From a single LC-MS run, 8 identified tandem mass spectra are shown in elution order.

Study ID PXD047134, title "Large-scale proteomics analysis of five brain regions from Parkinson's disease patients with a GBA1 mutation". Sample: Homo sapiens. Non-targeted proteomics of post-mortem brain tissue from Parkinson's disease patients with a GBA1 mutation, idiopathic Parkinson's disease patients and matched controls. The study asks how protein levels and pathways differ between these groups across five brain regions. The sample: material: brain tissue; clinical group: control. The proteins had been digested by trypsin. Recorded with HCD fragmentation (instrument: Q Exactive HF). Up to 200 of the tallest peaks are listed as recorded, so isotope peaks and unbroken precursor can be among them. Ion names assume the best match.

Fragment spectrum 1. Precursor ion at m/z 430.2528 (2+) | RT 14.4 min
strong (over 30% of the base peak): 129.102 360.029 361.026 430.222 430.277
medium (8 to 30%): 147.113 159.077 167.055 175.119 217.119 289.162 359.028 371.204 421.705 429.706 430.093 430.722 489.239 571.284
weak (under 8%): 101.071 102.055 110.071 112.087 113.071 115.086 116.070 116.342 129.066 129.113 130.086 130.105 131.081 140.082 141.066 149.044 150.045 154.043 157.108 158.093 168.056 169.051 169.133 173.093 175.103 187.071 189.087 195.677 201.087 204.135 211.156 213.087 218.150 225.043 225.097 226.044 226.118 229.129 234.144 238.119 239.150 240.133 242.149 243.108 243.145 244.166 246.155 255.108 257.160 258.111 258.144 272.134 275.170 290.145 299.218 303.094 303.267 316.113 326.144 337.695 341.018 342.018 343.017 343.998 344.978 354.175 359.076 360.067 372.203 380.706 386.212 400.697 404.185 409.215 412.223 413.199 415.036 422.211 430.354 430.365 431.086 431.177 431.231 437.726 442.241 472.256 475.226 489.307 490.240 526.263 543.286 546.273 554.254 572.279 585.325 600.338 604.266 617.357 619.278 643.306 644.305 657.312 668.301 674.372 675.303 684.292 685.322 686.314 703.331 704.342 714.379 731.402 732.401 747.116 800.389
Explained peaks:
- 101.071: Imm-Q
- 129.102: y1-H2O
- 130.086: y1-NH3
- 130.105: y1-H2O 13C
- 147.113: y1
- 226.118: b2-NH3
- 243.145: b2
- 257.160: y2-H2O
- 258.144: y2-NH3
- 275.170: y2
- 354.175: b3-NH3
- 371.204: b3
- 372.203: b3 13C
- 472.256: b4
- 489.307: y4
- 585.325: b5
- 600.338: y5-NH3
- 617.357: y5
- 714.379: y6-NH3
- 731.402: y6
- 732.401: y6 13C
Candidate: KNQTLQK
Confidence in the match: 90%

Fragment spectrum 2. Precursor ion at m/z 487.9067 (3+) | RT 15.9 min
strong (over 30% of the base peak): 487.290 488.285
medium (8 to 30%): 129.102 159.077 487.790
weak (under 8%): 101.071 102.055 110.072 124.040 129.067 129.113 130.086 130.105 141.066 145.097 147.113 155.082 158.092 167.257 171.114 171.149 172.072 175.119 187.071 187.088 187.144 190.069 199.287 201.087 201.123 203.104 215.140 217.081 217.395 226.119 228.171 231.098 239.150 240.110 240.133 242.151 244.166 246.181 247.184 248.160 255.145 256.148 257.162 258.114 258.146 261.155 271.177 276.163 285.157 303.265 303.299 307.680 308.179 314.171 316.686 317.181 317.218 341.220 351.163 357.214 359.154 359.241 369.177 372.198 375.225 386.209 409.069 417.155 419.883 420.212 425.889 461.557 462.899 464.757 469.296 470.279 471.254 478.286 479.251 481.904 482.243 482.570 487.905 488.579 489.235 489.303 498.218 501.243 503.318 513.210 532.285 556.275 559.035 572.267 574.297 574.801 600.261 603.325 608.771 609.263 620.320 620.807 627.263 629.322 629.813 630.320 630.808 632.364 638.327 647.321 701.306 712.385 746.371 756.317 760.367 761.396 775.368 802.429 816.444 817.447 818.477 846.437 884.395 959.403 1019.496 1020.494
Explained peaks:
- 101.071: Imm-Q
- 102.055: Imm-E
- 129.102: y1-H2O
- 130.086: y1-NH3
- 130.105: y1-H2O 13C
- 147.113: y1
- 159.077: a2
- 187.071: b2
- 228.171: y2-H2O
- 246.181: y2
- 247.184: y2 13C
- 307.680: y5-H2O 2+
- 308.179: y5-H2O 2+ 13C
- 316.686: y5 2+
- 351.163: b6 2+
- 357.214: y3-H2O
- 372.198: y6-H2O 2+
- 375.225: y3
- 425.889: y10 3+
- 481.904: parent-H2O 3+
- 487.905: parent 3+
- 501.243: y8-H2O 2+
- 503.318: y4
- 572.267: b5
- 574.297: y9 2+
- 574.801: y9 2+ 13C
- 600.261: b10-NH3 2+
- 608.771: b10 2+
- 629.322: y10-H2O 2+
- 629.813: y10-NH3 2+
- 630.320: y10-NH3 2+ 13C
- 632.364: y5
- 638.327: y10 2+
- 701.306: b6
- 761.396: y6
- 959.403: b8
- 1019.496: y8
- 1020.494: y8 13C
Candidate: GEQKEEEEKEVK
Confidence in the match: 99%

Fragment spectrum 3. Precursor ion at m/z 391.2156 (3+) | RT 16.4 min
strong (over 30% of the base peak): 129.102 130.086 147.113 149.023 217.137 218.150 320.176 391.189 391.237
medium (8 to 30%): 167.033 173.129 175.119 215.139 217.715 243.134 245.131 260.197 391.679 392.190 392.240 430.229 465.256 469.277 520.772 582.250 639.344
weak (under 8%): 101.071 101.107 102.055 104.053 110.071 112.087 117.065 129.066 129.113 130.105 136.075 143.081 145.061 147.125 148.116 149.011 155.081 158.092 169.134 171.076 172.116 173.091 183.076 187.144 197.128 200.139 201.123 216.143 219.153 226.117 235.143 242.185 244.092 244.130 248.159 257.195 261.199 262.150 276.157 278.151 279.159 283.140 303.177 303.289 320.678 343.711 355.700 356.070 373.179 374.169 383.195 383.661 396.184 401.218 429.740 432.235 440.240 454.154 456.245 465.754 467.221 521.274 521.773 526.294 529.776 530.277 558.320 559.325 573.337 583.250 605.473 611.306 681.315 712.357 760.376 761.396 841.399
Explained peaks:
- 101.107: Imm-K
- 102.055: Imm-E
- 129.102: y1-H2O
- 130.086: y1-NH3
- 130.105: y1-H2O 13C
- 147.113: y1
- 148.116: y1 13C
- 200.139: y2-H2O
- 201.123: y2-NH3
- 215.139: a2
- 216.143: a2 13C
- 218.150: y2
- 219.153: y2 13C
- 243.134: b2
- 244.092: internal AGD
- 343.711: y6 2+
- 429.740: y8 2+
- 430.229: y4
- 456.245: y9-H2O 2+
- 465.256: y9 2+
- 465.754: y9 2+ 13C
- 469.277: internal DKKP
- 520.772: y10-H2O 2+
- 521.274: y10-H2O 2+ 13C
- 521.773: y10-H2O 2+ 13C2
- 529.776: y10 2+
- 530.277: y10 2+ 13C
- 558.320: y5
- 559.325: y5 13C
Candidate: LEAGDKKPDAK
Confidence in the match: 99%

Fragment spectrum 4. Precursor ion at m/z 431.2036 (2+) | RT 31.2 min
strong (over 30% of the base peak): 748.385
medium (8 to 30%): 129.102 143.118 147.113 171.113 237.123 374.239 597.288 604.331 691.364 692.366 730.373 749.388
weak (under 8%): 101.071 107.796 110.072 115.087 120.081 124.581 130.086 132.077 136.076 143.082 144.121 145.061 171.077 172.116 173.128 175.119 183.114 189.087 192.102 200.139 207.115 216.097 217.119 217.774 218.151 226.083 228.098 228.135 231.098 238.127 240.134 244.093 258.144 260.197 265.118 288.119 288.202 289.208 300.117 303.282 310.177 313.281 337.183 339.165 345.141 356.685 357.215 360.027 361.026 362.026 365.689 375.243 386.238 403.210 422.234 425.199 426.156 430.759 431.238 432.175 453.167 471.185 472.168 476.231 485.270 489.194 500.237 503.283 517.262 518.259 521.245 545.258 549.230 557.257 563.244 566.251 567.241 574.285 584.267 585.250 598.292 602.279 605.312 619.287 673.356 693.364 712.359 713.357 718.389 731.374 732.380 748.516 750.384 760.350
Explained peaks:
- 129.102: y1-H2O
- 130.086: y1-NH3
- 136.076: Imm-Y
- 147.113: y1
- 237.123: a2
- 238.127: a2 13C
- 265.118: b2
- 310.177: y2
- 425.199: y3
- 597.288: y5
- 598.292: y5 13C
- 760.350: y6
Candidate: TYATDYK
Confidence in the match: 90%
Further peaks fit a co-eluting peptide: IGSTENLK, 2+, precursor 431.24. Ions: b2 171.113, b3 258.144, y2 260.197, y3 374.239, y4 503.283, b6 602.279, y5 604.331, y6 691.364, y7 748.385

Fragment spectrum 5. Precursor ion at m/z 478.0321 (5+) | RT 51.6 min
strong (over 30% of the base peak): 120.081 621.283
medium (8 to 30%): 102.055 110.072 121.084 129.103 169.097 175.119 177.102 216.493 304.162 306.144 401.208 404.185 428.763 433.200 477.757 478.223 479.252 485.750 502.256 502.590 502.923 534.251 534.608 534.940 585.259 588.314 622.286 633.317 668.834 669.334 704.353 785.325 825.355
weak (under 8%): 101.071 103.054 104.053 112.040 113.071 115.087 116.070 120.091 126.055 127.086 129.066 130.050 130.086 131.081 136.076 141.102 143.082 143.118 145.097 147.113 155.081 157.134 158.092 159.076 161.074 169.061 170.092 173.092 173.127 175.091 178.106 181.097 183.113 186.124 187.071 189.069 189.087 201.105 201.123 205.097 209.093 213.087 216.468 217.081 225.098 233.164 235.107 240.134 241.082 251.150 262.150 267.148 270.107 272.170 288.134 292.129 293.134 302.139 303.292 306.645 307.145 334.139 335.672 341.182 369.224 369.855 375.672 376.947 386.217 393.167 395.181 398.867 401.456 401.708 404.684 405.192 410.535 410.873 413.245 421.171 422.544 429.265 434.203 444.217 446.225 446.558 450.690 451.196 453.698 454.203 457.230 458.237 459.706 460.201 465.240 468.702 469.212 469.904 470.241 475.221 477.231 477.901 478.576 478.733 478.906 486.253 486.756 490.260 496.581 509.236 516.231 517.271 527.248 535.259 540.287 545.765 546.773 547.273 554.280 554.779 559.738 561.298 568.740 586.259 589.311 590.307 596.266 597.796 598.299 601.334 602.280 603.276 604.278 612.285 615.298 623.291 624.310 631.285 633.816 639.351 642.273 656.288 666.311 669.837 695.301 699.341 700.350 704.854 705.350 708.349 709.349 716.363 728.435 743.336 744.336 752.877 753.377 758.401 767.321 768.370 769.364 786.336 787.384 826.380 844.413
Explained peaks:
- 101.071: Imm-Q
- 102.055: Imm-E
- 110.072: Imm-H
- 127.086: a2
- 155.081: b2
- 158.092: y1-NH3
- 175.119: y1
- 270.107: b3
- 369.855: y10 3+
- 386.217: y4
- 393.167: b7 2+
- 398.867: y11 3+
- 422.544: y12 3+
- 446.225: y13 3+
- 446.558: y13 3+ 13C
- 469.904: y14 3+
- 470.241: y14 3+ 13C
- 485.750: y9 2+
- 486.253: y9 2+ 13C
- 486.756: y9 2+ 13C2
- 502.256: y15 3+
- 502.590: y15 3+ 13C
- 502.923: y15 3+ 13C2
- 509.236: b5-H2O
- 527.248: b5
- 534.608: y16 3+
- 534.940: y16 3+ 13C
- 545.765: y10-NH3 2+
- 554.280: y10 2+
- 554.779: y10 2+ 13C
- 597.796: y11 2+
- 598.299: y11 2+ 13C
- 624.310: y12-H2O 2+
- 631.285: b13-H2O 2+
- 633.317: y12 2+
- 633.816: y12 2+ 13C
- 656.288: b6
- 668.834: y13 2+
- 669.334: y13 2+ 13C
- 669.837: y13 2+ 13C2
- 704.353: y14 2+
- 704.854: y14 2+ 13C
- 705.350: y14 2+ 13C2
- 752.877: y15 2+
- 753.377: y15 2+ 13C
- 767.321: b7-H2O
- 785.325: b7
Candidate: GPDKEEEPPAAASHGQGWRPGGR
Confidence in the match: 99%

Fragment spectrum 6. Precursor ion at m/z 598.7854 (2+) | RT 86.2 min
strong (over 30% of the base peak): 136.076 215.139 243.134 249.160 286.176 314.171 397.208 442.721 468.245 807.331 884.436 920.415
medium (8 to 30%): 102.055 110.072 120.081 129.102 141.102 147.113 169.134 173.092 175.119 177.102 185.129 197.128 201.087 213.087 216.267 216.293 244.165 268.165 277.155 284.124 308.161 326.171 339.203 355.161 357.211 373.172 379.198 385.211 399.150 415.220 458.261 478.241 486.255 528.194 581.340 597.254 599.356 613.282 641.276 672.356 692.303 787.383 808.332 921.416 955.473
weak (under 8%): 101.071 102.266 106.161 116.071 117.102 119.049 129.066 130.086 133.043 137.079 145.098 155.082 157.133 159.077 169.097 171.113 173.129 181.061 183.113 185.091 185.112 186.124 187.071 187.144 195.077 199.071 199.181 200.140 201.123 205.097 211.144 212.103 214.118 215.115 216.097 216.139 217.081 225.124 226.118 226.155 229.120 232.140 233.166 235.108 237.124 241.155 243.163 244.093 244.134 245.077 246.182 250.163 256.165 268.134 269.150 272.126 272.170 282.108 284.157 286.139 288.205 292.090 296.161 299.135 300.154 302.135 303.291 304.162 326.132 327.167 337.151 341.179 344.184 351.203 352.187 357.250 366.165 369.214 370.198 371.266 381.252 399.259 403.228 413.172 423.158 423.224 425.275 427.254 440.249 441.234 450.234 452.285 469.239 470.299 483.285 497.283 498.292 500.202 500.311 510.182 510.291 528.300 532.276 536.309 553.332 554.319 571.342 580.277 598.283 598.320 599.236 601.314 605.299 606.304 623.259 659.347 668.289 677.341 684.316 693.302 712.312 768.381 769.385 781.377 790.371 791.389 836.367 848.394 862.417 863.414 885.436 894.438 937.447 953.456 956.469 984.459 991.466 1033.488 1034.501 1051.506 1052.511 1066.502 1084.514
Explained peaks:
- 102.055: Imm-E
- 133.043: Imm-C(cam)
- 136.076: Imm-Y
- 137.079: Imm-Y 13C
- 175.119: y1
- 249.160: a2
- 250.163: a2 13C
- 277.155: b2
- 304.162: y2
- 403.228: y3
- 532.276: y4
- 692.303: y5
- 693.302: y5 13C
- 807.331: y6
- 808.332: y6 13C
- 920.415: y7
- 921.416: y7 13C
Candidate: YLIDC[Carbamidomethyl]EVER
Confidence in the match: 99%
Further peaks fit a co-eluting peptide: LEAPDADELPK, 2+, precursor 599.31. Ions: y1 147.113, b2 243.134, y2 244.165, b3 314.171, y3 357.250, y6 672.356, b7 712.312, y7 787.383, y8 884.436, y9 955.473, y10 1084.514

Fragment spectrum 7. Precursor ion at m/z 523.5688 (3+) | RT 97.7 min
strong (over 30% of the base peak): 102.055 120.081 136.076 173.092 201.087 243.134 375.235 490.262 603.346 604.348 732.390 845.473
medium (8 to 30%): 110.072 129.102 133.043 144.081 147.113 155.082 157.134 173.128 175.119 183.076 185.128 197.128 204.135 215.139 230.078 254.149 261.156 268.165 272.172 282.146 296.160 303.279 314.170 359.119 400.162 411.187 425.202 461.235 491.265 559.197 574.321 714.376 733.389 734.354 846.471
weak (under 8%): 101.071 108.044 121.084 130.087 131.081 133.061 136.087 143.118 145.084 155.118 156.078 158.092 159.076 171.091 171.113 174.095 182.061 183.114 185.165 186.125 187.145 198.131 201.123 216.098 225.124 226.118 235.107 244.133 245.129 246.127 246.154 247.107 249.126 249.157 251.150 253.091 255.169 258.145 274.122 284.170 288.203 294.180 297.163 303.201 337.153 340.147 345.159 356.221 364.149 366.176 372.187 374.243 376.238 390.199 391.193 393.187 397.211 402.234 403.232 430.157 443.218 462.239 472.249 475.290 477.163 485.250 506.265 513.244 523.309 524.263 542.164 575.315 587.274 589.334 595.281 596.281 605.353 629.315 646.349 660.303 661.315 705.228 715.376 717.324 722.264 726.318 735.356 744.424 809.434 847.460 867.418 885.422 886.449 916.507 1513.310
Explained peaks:
- 102.055: Imm-E
- 129.102: y1-H2O
- 130.087: y1-NH3
- 131.081: y2 2+
- 133.043: Imm-C(cam)
- 136.076: Imm-Y
- 147.113: y1
- 230.078: b2
- 244.133: y2-NH3
- 261.156: y2
- 359.119: b3
- 372.187: y3-H2O
- 390.199: y3
- 430.157: b4
- 443.218: y4-H2O
- 461.235: y4
- 462.239: y4 13C
- 559.197: b5
- 574.321: y5
- 661.315: y11-H2O 2+
- 705.228: b6-NH3
- 717.324: y6-NH3
- 722.264: b6
- 734.354: y6
- 735.356: y6 13C
Candidate: NDEAEYIC[Carbamidomethyl]IAENK
Confidence in the match: 99%

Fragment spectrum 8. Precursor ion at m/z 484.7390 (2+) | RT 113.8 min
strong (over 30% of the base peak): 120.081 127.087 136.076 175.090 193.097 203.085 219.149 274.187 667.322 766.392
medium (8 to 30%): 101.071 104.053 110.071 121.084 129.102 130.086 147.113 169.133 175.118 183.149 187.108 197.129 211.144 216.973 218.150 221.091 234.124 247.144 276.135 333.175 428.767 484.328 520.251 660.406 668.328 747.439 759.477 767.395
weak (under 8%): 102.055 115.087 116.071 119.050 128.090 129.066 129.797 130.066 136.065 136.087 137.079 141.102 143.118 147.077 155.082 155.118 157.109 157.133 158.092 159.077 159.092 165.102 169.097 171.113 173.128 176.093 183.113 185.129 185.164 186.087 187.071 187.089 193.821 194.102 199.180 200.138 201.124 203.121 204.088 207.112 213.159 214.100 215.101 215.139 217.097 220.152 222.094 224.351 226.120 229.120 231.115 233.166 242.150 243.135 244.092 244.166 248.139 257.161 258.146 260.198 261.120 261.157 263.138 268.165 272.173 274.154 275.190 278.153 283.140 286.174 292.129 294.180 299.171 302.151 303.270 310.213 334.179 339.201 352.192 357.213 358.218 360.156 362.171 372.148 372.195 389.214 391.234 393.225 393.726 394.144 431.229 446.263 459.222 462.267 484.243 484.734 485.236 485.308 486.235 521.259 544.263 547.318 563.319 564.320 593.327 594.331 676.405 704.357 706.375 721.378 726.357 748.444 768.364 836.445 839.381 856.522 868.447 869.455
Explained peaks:
- 104.053: Imm-M
- 120.081: Imm-F
- 121.084: Imm-F 13C
- 157.109: y1-H2O
- 158.092: y1-NH3
- 175.090: a2
- 175.118: y1
- 176.093: a2 13C
- 203.085: b2
- 204.088: b2 13C
- 257.161: y2-NH3
- 274.154: a3
- 274.187: y2
- 275.190: y2 13C
- 302.151: b3
- 389.214: y3
- 394.144: internal FMD
- 484.734: parent 2+
- 485.236: parent 2+ 13C
- 520.251: y4
- 521.259: y4 13C
- 667.322: y5
- 668.328: y5 13C
- 766.392: y6
- 767.395: y6 13C
Candidate: AMVFMDVR
Confidence in the match: 99%
Further peaks fit a co-eluting peptide: GYALTAIMK, 2+, precursor 484.27. Ions: y1 147.113, b2 221.091, y2 278.153, b3 292.129, y3 391.234, y5 563.319, y6 676.405, y7 747.439